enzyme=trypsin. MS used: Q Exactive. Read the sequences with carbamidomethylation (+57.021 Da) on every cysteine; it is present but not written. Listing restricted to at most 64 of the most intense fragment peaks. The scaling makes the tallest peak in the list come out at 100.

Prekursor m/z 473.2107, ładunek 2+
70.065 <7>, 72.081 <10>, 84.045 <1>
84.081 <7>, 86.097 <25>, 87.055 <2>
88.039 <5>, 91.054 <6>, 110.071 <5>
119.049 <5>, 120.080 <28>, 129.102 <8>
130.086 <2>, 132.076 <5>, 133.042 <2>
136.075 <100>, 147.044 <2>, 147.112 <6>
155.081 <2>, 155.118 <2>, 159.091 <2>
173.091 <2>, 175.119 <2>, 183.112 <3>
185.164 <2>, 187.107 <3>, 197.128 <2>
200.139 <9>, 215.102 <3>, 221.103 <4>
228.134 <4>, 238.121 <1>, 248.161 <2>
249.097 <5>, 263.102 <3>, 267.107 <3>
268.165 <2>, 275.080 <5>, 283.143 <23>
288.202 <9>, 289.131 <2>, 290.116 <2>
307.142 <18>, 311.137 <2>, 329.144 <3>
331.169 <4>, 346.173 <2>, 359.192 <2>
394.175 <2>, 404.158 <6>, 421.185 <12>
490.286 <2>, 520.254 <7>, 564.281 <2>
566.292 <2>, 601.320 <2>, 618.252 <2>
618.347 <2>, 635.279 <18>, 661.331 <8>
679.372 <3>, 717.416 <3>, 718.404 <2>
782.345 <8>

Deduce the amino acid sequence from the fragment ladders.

The precursor is at m/z 473.2107, its charge is 2+, and its neutral mass is 944.407 Da.

Starting from water plus a proton (19.018), the y series reads from the C-terminus:
y1 147.112: +128.094 = K
y2 307.142: +160.030 = C(+57.02)
y3 421.185: +114.043 = N
y4 520.254: +99.069 = V
y5 635.279: +115.025 = D
y6 782.345: +147.066 = F
What remains between the final y ion and the whole peptide (MH+)? 163.07 = Y

The spectrum matches YFDVNCK, whose calculated mass is 944.406 Da.

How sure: high, 99%
Fragment ions:
147.112,y1 +K
307.142,y2 +C
421.185,y3 +N
520.254,y4 +V
635.279,y5 +D
782.345,y6 +F
311.137,b2 +YF
129.102,y1-H2O
130.086,y1-NH3
289.131,y2-H2O
290.116,y2-NH3
404.158,y3-NH3
618.252,y5-NH3
283.143,a2
187.107,DV-CO internal
215.102,DV internal
263.102,FD internal
275.080,NC internal
329.144,DVN internal
72.081,immonium V
84.081,immonium K-NH3
87.055,immonium N
88.039,immonium D
120.080,immonium F
133.042,immonium C(cam)
136.075,immonium Y